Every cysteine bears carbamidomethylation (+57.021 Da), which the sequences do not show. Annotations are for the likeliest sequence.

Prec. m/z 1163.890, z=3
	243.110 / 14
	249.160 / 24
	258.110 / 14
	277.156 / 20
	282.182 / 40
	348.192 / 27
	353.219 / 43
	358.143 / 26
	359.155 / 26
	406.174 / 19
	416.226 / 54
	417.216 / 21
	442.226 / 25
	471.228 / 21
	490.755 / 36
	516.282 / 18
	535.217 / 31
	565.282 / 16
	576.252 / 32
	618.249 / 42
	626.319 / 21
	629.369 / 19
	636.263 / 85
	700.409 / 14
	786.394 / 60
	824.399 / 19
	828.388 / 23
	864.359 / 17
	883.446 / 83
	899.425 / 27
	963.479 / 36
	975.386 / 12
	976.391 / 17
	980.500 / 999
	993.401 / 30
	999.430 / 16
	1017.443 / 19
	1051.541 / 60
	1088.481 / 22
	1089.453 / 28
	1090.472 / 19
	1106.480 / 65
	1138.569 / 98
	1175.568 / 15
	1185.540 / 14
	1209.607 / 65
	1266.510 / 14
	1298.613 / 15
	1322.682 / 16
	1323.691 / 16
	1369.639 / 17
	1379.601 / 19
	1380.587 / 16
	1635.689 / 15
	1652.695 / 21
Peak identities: 416.23 is y4, 576.25 is y5, 786.39 is y7, 883.45 is y8, 442.23 is y8(2+), 980.50 is y9, 490.76 is y9(2+), 1051.54 is y10, 1138.57 is y11, 1209.61 is y12, 1322.68 is y13, 406.17 is b3, 535.22 is b4, 636.26 is b5, 864.36 is b7, 993.40 is b8, 1106.48 is b9, 1266.51 is b10, 1379.60 is b11, 1652.70 is b14, 963.48 is y9-NH3, 618.25 is b5-H2O, 975.39 is b8-H2O, 1088.48 is b9-H2O, 1089.45 is b9-NH3, 243.11 is int. NQ, 249.16 is int. YL-CO, 258.11 is int. QE, 277.16 is int. YL, 282.18 is int. PAL, 348.19 is int. LAY, 353.22 is int. PALA, 358.14 is int. PME, 359.16 is int. QET, 471.23 is int. PMEI, 516.28 is int. PALAY, 565.28 is int. PPPLC, 629.37 is int. PALAYL, 1323.69 is y13 isotope
Leading candidate: YNQETPMEICLN[+0.9840]GTPALAYLASAPPPLCPSGR (firm, 99%)
Formula: C152H237N39O49S3; Matched intensity: 89%; Cleavages seen: 18 of 31; From protein: 5'-3' exonuclease PLD3 (PLD3, Q8IV08); Location: 273-304; Organism: Homo sapiens; Measured neutral mass: 3488.648 Da

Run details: The sample analysed here came from Homo sapiens. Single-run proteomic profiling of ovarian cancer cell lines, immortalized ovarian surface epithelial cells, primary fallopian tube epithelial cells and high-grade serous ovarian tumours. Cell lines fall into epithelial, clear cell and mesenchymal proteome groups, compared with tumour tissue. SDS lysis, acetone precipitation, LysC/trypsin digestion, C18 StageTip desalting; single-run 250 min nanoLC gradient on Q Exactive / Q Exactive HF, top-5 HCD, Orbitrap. Conditions of this sample: material: cell line; strain: OVCAR3. The enzyme used for digestion was trypsin. Dissociation method: HCD.